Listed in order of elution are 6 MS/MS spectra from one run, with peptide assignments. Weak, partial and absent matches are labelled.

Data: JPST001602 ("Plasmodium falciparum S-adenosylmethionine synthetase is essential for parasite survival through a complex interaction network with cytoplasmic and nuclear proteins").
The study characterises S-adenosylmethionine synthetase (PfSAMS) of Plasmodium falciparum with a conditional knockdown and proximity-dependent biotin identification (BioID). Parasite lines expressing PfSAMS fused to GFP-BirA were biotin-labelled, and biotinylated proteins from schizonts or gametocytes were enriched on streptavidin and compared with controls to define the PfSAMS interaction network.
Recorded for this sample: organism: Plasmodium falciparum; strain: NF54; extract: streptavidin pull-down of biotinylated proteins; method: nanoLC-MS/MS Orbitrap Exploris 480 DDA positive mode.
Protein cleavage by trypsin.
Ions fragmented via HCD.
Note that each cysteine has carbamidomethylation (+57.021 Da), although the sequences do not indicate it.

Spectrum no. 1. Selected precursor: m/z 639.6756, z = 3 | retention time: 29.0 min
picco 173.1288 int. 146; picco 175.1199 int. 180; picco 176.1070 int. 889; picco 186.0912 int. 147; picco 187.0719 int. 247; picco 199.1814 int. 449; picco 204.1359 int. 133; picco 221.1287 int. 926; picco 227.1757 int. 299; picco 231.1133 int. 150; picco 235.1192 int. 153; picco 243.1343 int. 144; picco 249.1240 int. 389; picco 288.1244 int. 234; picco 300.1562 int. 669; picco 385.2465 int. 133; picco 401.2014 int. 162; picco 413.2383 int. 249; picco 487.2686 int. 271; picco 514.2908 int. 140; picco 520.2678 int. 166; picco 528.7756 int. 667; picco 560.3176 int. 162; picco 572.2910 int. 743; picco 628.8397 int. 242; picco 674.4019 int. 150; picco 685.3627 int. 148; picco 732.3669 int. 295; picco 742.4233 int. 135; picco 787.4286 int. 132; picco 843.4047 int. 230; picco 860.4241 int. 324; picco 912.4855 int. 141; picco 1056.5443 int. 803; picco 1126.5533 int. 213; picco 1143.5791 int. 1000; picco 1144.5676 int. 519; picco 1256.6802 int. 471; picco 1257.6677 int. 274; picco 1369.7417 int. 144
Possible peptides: {"FTGELIISPVQNDNNKK": 0.90}
Precursor mass error: +2.4 ppm
Bond coverage: 7 of 16
Measured neutral mass: 1916.005 Da
Order taken from the database: F1-T2, G3-L5, P9-V10, N12-K17
Peaks accounted for: y10 = 1143.5791, a2 = 221.1287, y9 = 1056.5443, y10++ = 572.2910, internal GEL = 300.1562, y9++ = 528.7756, y11 = 1256.6802, internal LI-CO = 199.1814, b2 = 249.1240, y7 = 860.4241, internal LI = 227.1757, y6 = 732.3669, internal GELI = 413.2383, internal GE = 187.0719, y11++ = 628.8397, y7-NH3 = 843.4047, y10-NH3 = 1126.5533, y9-NH3++ = 520.2678, internal TGEL = 401.2014, b2-H2O = 231.1133, y12 = 1369.7417, internal EL = 243.1343

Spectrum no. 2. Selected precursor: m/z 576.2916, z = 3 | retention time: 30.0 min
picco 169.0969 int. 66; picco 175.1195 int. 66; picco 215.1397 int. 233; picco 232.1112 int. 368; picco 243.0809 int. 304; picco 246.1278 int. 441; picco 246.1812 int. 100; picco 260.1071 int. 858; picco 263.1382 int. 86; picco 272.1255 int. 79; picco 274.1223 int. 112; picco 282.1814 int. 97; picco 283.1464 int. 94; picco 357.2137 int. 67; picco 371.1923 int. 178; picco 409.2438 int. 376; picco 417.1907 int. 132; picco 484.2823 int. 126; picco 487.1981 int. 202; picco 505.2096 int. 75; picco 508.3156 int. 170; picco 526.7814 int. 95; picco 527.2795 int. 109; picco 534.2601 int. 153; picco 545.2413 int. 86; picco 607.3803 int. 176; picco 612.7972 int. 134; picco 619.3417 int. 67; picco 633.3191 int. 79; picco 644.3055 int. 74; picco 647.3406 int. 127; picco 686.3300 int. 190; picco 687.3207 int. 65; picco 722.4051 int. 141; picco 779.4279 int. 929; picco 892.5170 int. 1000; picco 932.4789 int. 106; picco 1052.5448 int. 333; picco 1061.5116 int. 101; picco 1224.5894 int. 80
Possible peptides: {"ELIFYEEEEKELR": 0.90}
Precursor mass error: +4.0 ppm
Bond coverage: 5 of 12
Measured neutral mass: 1725.853 Da
Order taken from the database: E1-I3, E7-L12
Peaks accounted for: a2 = 215.1397, y10++ = 686.3300, y9++ = 612.7972, y7 = 932.4789, y8 = 1061.5116, y9 = 1224.5894, y1 = 175.1195

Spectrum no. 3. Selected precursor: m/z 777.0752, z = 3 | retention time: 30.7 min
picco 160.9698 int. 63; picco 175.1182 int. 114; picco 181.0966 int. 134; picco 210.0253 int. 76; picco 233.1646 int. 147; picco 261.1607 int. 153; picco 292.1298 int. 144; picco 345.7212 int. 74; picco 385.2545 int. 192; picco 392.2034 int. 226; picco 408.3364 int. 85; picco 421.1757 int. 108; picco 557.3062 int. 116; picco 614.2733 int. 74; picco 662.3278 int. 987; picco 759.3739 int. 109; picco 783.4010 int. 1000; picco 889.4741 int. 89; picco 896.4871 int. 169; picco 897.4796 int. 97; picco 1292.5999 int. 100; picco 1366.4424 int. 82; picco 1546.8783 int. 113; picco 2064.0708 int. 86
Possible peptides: {"YQEIKVQELSSQLPEGDIPR": 0.90}
Precursor mass error: +3.3 ppm
Bond coverage: 8 of 19
Measured neutral mass: 2328.204 Da
Order taken from the database: Y1-Q2, I4-Q7, E8-Q12, P14-E15, G16-D17, I18-P19
Peaks accounted for: y7 = 783.4010, y7++ = 392.2034, y3 = 385.2545, y8 = 896.4871, b2 = 292.1298, y5 = 557.3062, y1 = 175.1182, b3 = 421.1757, b7 = 889.4741

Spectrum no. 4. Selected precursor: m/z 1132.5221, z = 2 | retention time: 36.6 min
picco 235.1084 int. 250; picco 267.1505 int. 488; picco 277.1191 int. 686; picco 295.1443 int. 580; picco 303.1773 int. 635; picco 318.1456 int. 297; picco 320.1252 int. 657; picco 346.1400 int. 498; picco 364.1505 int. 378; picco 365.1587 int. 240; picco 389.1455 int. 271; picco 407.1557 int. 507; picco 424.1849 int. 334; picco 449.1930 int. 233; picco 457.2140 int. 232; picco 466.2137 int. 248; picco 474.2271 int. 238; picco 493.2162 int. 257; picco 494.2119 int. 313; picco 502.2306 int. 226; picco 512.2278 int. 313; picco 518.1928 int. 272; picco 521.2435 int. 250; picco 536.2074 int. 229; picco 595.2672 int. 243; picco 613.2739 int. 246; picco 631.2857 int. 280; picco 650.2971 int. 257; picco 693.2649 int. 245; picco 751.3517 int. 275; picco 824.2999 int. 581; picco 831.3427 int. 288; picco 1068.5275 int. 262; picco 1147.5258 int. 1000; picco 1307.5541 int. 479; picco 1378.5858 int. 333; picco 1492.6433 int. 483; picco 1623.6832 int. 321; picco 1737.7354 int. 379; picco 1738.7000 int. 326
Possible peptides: {"VGSGLLNMNACPLIMCDDQR": 0.90}
Precursor mass error: +3.5 ppm
Bond coverage: 9 of 19
Measured neutral mass: 2263.030 Da
Order taken from the database: V1-L6, P12-I14, C16-D18, Q19-R20
Peaks accounted for: y9 = 1147.5258, y2 = 303.1773, y6 = 824.2999, y12 = 1492.6433, y10 = 1307.5541, y14 = 1737.7354, y11 = 1378.5858, y13 = 1623.6832, y5 = 693.2649

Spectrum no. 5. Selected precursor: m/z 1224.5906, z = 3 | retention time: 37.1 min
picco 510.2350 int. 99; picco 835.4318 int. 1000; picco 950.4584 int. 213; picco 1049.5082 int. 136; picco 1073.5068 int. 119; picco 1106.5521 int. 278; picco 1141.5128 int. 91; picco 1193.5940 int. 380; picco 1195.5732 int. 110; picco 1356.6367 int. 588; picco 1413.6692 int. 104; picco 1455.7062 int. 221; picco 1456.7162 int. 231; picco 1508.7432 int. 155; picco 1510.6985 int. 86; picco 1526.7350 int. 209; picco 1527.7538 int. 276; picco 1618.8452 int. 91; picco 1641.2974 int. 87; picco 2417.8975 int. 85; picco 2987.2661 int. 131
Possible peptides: {"IYDTYGEEGLKGSIPTGGNTYVYSGVDPSELFSR": 0.90}
Precursor mass error: +5.0 ppm
Bond coverage: 11 of 33
Measured neutral mass: 3670.750 Da
Order taken from the database: I1-Y5, G6-L10, K11-S13, P15-Y21, P28-R34
Peaks accounted for: y7 = 835.4318, y12 = 1356.6367, y11 = 1193.5940, y10 = 1106.5521, y13 iso1 = 1456.7162, y13 = 1455.7062, y8 = 950.4584, b14 = 1526.7350, y29++ = 1508.7432, y9 = 1049.5082, y20++ = 1073.5068, b13 = 1413.6692, b10 = 1141.5128

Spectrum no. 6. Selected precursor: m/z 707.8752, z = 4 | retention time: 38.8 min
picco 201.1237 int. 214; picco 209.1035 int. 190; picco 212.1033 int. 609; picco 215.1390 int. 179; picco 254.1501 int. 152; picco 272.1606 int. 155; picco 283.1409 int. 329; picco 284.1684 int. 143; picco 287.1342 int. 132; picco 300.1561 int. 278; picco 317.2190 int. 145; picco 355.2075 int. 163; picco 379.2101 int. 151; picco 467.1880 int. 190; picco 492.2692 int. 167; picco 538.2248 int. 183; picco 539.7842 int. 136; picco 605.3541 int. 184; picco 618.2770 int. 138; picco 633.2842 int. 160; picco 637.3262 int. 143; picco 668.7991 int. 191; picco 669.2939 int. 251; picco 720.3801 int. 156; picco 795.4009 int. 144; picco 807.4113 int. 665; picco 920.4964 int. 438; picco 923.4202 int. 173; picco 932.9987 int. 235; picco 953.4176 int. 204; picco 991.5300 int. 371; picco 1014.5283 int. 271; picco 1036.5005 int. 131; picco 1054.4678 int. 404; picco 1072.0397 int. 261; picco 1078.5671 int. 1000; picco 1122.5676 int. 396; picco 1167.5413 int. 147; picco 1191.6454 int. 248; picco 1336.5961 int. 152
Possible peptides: {"IAVTSLTDYGDVIRYPEDFKLDIGK": 0.60}
Measured neutral mass: 2827.472 Da
Peaks accounted for: y19++ = 1122.5676, y17++ = 1014.5283, y18++ = 1072.0397, y16++ = 932.9987, y3 = 317.2190